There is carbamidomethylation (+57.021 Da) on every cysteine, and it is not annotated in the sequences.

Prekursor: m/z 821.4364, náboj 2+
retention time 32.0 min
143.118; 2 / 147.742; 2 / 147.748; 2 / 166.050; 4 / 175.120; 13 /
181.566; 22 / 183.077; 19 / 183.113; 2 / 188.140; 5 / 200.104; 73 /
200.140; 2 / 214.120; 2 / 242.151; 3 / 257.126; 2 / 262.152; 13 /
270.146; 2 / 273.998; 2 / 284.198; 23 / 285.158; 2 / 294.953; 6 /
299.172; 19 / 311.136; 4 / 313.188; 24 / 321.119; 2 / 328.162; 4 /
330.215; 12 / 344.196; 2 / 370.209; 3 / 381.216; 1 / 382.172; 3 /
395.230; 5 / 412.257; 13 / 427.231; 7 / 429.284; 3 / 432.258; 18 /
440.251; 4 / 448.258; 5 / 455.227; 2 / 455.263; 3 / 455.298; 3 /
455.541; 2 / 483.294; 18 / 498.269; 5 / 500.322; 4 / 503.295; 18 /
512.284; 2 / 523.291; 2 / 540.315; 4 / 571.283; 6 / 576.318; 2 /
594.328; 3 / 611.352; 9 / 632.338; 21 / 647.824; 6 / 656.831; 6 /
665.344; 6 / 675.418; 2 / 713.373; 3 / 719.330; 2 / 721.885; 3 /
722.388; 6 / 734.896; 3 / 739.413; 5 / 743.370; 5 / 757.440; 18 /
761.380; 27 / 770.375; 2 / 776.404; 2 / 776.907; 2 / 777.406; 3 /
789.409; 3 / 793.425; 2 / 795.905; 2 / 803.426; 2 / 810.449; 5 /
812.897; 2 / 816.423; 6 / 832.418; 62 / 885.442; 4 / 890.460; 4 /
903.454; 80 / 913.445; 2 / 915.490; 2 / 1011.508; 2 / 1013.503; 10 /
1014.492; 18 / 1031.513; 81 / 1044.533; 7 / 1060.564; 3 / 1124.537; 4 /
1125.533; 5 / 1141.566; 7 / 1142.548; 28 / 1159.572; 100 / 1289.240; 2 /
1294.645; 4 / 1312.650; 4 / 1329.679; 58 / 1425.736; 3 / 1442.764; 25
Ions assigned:
mz,ion
175.120,y1
262.152,y2
432.258,y3
503.295,y4
632.338,y5
761.380,y6
832.418,y7
903.454,y8
1031.513,y9
1159.572,y10
1329.679,y11
665.344,y11^2
1442.764,y12
721.885,y12^2
200.104,b2
313.188,b3
483.294,b4
611.352,b5
739.413,b6
810.449,b7
743.370,y6-H2O
885.442,y8-H2O
1013.503,y9-H2O
1014.492,y9-NH3
1141.566,y10-H2O
1142.548,y10-NH3
571.283,y10-H2O^2
1312.650,y11-NH3
656.831,y11-NH3^2
1425.736,y12-NH3
713.373,y12-NH3^2
776.907,y13-H2O^2
777.406,y13-NH3^2
183.077,b2-NH3
594.328,b5-NH3
722.388,b6-NH3
793.425,b7-NH3
455.298,a4
242.151,internal-QI
257.126,internal-QQ
284.198,internal-IK(ac)
299.172,internal-K(ac)Q
328.162,internal-QQA
412.257,internal-QIK(ac)
427.231,internal-K(ac)QQ
498.269,internal-K(ac)QQA
540.315,internal-QIK(ac)Q
143.118,imm. K(ac)
Proposed peptide: AQIK(ac)QQAAEEAK(ac)SR (prob. 0.90)
PTMs: acetylation on K4 and acetylation on K12
Formula: C68H116N22O25
Mass error: +6.1 ppm
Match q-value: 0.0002
Organism: Saccharomyces cerevisiae

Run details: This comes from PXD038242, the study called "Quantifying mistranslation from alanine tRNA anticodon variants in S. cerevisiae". Sample source (organism): Saccharomyces cerevisiae. Experimental condition: material: cells; medium: medium lacking leucine and uracil. Protease: trypsin. Precursors were fragmented using HCD; instrument: Orbitrap Eclipse.